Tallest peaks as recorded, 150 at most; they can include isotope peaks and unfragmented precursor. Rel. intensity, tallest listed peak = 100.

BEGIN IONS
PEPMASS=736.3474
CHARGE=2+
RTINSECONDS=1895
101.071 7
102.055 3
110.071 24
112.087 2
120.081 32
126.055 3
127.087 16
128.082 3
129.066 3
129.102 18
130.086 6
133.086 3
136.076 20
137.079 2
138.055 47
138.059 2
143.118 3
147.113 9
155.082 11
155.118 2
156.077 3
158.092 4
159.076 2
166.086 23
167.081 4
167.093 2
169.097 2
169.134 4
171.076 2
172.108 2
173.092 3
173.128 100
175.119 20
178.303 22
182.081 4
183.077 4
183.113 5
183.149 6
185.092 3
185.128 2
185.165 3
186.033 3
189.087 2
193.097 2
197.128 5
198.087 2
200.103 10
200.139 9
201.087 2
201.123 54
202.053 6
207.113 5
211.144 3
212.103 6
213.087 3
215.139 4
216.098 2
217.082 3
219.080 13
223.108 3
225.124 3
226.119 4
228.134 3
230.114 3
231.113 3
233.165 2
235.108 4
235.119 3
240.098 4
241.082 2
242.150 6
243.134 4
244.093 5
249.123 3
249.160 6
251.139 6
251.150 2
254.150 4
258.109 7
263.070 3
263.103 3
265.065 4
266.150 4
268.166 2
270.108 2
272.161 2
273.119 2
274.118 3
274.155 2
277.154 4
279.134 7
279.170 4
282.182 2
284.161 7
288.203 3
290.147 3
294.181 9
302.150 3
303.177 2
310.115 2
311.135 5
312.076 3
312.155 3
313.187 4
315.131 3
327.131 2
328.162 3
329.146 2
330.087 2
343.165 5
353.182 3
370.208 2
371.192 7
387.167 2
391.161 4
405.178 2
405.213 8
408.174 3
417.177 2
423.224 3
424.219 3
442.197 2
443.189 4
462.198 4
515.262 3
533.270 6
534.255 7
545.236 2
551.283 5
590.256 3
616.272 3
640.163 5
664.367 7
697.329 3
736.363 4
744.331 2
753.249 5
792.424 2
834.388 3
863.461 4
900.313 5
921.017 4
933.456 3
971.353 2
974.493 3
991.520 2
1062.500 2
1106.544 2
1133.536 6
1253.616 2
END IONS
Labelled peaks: 147.113: y1; 294.181: y2; 423.224: y3; 551.283: y4; 664.367: y5; 792.424: y6; 863.461: y7; 991.520: y8; 1106.544: y9; 1253.616: y10; 219.080: b2; 129.102: y1-H2O; 130.086: y1-NH3; 277.154: y2-NH3; 405.213: y3-H2O; 533.270: y4-H2O; 534.255: y4-NH3; 974.493: y8-NH3; 155.082: b2-CH4SO; 302.150: b3-CH4SO; 417.177: b4-CH4SO; 545.236: b5-CH4SO; 616.272: b6-CH4SO; 744.331: b7-CH4SO; 101.071: imm Q; 102.055: imm E; 120.081: imm F
Proposed peptide: AM[+15.9949]FDQAQIQEFK [highly likely, 90%]
Molecular formula: C65H98N16O21S
Monoisotopic mass: 1470.6813 Da
Precursor error: -0.7 ppm
Explained intensity: 20%
Backbone bonds with an ion: 10 of 11
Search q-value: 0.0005
Neutral mass: 1470.680 Da
Termini: one end was not made by the enzyme
Residues the ladder does not order: A1-M2

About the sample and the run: The sample was taken from Scylla paramamosain. Protein cleavage by trypsin. Spectra were acquired by HCD fragmentation; the instrument was Orbitrap Fusion Lumos.